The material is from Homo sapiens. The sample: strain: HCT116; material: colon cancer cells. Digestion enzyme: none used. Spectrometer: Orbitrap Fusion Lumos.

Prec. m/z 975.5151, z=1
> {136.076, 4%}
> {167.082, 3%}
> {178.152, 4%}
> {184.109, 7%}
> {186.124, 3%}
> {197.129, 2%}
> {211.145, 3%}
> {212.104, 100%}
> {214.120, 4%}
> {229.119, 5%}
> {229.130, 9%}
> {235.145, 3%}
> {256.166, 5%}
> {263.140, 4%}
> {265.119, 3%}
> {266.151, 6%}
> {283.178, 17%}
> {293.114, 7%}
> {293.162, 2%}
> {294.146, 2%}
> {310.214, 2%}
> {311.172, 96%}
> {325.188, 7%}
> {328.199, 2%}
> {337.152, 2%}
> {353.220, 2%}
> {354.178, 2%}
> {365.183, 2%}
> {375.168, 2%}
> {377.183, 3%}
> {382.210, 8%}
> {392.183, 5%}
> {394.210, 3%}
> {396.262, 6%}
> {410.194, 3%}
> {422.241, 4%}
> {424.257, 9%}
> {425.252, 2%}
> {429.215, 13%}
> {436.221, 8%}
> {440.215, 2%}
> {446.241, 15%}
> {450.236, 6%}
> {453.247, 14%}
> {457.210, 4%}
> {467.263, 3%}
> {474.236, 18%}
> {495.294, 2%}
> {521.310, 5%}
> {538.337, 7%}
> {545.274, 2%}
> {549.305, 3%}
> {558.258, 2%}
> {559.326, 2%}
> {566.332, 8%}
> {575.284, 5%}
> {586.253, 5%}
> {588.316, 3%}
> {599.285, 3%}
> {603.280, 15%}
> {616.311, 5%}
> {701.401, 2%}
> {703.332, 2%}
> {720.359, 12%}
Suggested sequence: AALPNVYEV, highly likely
Modifications: none | Elemental formula: C45H70N10O14 | Share of listed intensity explained: 13% | Cleavages seen: 4 of 8 | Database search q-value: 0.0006 | Protein's organism: Homo sapiens
Explained peaks: Y immonium at 136.08, y_2-H2O+ at 229.12, b_3+ at 256.17, b_4+ at 353.22, y_3-H2O+ at 392.18, y_3+ at 410.19, b_5-NH3+ at 450.24, b_5+ at 467.26, a_6+ at 538.34, b_6-NH3+ at 549.31, b_6+ at 566.33, y_6-NH3+ at 703.33, y_6+ at 720.36